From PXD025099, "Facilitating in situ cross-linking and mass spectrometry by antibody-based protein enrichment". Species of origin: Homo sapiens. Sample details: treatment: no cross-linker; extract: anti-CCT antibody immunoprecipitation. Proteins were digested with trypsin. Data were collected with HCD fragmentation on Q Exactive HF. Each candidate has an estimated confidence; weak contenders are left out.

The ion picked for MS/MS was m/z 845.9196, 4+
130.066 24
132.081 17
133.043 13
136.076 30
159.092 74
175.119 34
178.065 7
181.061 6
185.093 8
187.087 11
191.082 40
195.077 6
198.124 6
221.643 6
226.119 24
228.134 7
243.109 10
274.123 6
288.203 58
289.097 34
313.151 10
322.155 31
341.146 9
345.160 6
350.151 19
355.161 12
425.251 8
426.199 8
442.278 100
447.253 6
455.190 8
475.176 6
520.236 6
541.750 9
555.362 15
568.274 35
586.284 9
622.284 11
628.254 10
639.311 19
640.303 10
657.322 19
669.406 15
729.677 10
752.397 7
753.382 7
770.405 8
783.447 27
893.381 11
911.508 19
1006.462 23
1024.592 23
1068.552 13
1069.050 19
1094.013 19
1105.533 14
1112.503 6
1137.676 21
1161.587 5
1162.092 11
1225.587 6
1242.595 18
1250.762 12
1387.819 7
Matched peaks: {"C(cam) immonium": 133.043, "W immonium": 159.092, "y(1)": 175.119, "y(4)(2+)": 221.643, "int NL": 228.134, "int QN": 243.109, "int IC[Carbamidomethyl]": 274.123, "int C[Carbamidomethyl]Q": 289.097, "b(4)-18": 341.146, "int AIC[Carbamidomethyl]": 345.160, "y(4)-17": 425.251, "y(4)": 442.278, "b(5)-18": 455.190, "int C[Carbamidomethyl]QW": 475.176, "y(5)": 555.362, "b(6)-18": 568.274, "b(6)": 586.284, "b(7)-18": 639.311, "b(7)": 657.322, "y(6)": 669.406, "b(8)-18": 752.397, "b(8)-17": 753.382, "b(8)": 770.405, "y(7)": 783.447, "y(8)": 911.508, "y(9)": 1024.592, "y(19)(2+)": 1068.552, "y(19)(2+) iso1": 1069.050, "y(10)": 1137.676, "y(20)(2+)": 1161.587, "y(20)(2+) iso1": 1162.092, "y(11)": 1250.762, "y(12)": 1387.819}
Suggested sequence: ETGANLAIC[Carbamidomethyl]QWGFDDEANHLLLQNNLPAVR selected as M+1, probability 75% / ETGANLAIC[Carbamidomethyl]Q[Deamidated]WGFDDEANHLLLQNNLPAVR, probability 10%
Protein: T-complex protein 1 subunit epsilon (CCT5, P48643)